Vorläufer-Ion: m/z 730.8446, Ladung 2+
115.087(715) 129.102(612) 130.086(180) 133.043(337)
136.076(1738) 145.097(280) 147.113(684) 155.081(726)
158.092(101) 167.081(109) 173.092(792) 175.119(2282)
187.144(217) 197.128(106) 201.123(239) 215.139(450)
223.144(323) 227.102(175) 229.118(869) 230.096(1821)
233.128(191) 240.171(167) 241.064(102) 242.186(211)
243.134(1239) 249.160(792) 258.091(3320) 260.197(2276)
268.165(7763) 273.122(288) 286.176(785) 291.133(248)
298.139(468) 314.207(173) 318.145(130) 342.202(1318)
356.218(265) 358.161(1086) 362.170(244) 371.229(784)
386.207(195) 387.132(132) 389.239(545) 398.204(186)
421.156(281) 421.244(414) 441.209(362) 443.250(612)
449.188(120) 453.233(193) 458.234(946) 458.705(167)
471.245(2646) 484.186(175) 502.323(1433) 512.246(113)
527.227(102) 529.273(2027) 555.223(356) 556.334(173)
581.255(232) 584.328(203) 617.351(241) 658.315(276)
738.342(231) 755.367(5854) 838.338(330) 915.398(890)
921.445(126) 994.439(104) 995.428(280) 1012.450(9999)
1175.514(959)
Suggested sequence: ATLYPC(cam)PEAPADR
Certainty: 0.99
Could also be: none found
Theoretical neutral mass: 1459.6766 Da
Error: -1.3 ppm
Bonds covered: 9 of 12
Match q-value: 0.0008
Neutral mass: 1459.675 Da
Order taken from the database: A1-T2, P10-D12
Peak annotations:
Imm-C(cam): 133.043
Imm-Y: 136.076
a2: 145.097
b2-H2O: 155.081
y1-NH3: 158.092
b2: 173.092
y1: 175.119
TL-CO internal: 187.144
TL-H2O internal: 197.128
TL internal: 215.139
PE internal: 227.102
PC(cam)-CO internal: 230.096
PC(cam) internal: 258.091
b3-H2O: 268.165
y2-NH3: 273.122
b3: 286.176
PEA internal: 298.139
C(cam)PE internal: 387.132
YPC(cam) internal: 421.156
y4-NH3: 441.209
y4: 458.234
PC(cam)PE internal: 484.186
y5-NH3: 512.246
y5: 529.273
PC(cam)PEA internal: 555.223
PEAPAD internal: 581.255
y6: 658.315
y7-NH3: 738.342
y7: 755.367
y8: 915.398
y9-H2O: 994.439
y9-NH3: 995.428
y9: 1012.450
y10: 1175.514

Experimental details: Species in the dataset: Spodoptera frugiperda and Trichoplusia ni. Conditions of this sample: strain: Sf21; material: cells; extract: tryptic peptides, high pH reversed-phase prefractionated; method: MaxQuant Andromeda peak list, HCD FTMS. Proteins were digested with trypsin. Peaks come from MaxQuant's processed lists, in which most multiply charged fragments are given as 1+.